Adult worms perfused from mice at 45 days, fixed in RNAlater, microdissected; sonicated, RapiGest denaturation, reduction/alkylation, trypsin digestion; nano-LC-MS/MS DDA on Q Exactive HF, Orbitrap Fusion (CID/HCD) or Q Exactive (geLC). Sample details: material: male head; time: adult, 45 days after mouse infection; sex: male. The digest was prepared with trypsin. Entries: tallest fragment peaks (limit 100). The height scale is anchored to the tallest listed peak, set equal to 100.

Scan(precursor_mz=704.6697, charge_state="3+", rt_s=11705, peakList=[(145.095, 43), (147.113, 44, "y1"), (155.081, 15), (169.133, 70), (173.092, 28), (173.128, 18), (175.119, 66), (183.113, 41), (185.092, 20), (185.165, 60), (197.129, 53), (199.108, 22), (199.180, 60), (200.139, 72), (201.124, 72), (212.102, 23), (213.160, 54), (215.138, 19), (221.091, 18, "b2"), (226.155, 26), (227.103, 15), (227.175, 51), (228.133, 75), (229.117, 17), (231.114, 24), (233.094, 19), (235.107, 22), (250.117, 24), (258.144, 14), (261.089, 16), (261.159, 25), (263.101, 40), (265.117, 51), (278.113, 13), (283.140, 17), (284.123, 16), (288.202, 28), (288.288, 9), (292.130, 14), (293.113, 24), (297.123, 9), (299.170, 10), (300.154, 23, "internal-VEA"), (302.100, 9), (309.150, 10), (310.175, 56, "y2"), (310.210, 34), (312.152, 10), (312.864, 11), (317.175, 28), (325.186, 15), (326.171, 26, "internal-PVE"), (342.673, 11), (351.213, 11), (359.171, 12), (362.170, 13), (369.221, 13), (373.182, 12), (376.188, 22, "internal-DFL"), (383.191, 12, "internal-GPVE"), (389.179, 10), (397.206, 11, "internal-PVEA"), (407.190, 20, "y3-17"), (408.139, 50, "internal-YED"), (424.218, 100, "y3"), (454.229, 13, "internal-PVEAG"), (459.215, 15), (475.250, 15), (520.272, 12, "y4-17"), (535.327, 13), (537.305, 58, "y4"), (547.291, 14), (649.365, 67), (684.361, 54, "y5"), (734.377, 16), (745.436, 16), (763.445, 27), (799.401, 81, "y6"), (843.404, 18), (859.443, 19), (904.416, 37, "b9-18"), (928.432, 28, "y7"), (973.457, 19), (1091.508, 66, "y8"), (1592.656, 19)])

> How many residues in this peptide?
18 residues.

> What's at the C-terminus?
Lysine (K).

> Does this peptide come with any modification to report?
No modification to report.

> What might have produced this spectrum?
YGPVEAGFTVYEDFLNYK, near certain, 99%

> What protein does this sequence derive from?
Cathepsin B-like cysteine proteinase (cb1.1, Q8MNY2), residues 255 to 272.